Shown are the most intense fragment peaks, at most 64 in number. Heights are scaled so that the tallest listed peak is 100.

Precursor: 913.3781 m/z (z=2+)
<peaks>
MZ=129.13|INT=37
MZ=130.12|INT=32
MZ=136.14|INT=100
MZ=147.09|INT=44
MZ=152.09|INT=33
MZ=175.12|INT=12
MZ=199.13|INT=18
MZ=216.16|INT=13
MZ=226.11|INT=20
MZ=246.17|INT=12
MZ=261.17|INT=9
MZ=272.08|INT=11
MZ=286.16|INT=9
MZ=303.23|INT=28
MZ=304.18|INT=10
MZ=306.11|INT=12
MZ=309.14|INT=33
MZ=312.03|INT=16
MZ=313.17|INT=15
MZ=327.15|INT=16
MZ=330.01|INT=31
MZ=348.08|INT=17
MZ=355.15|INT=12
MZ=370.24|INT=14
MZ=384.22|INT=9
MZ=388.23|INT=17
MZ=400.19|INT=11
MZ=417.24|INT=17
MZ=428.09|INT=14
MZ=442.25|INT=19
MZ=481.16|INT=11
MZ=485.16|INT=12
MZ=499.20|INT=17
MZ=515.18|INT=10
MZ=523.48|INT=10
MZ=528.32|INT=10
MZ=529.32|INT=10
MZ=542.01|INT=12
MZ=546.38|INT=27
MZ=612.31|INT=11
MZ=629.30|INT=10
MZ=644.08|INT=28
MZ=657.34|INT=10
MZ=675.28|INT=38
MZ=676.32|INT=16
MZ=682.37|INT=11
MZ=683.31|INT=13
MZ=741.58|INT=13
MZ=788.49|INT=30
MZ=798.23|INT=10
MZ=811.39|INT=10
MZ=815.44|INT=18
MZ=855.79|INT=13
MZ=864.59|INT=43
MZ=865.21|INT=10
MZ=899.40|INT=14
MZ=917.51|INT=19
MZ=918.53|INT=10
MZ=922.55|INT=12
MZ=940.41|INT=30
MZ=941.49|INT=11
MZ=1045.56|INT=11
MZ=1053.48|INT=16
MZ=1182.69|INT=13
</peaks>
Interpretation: (pyro)-QSQDGS(ph)DKEIEENGVK (very high)
Calculated mass: 1824.7415 Da
Bonds covered: 13 of 15
Source protein: 17S U2 SnRNP complex component HTATSF1 (Htatsf1, Q8BGC0)
Residues: 555-570
Neutral mass: 1824.742 Da
Order not fixed by the main ion series: Q1-S2, S6-D7
Fragment ions:
  129.13 y1-H2O
  147.09 y1
  199.13 b2
  246.17 y2
  286.16 y3-NH3
  303.23 y3
  309.14 b3-H2O
  327.15 b3
  417.24 y4
  442.25 b4
  481.16 b5-H2O
  499.20 b5
  523.48 y9++
  528.32 y5-H2O
  529.32 y5-NH3
  546.38 y5
  657.34 y6-H2O
  675.28 y6
  676.32 y6 isotope
  683.31 b7-H3PO4
  788.49 y7
  811.39 b8-H3PO4
  864.59 p-H3PO4++
  917.51 y8
  918.53 y8 isotope
  940.41 b9-H3PO4
  941.49 b9-H3PO4 isotope
  1045.56 y9
  1053.48 b10-H3PO4

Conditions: Taxonomy: Mus musculus. Analysis was carried out on Orbitrap Fusion Lumos. Low-resolution MS/MS; allow 0.5 m/z on fragment masses.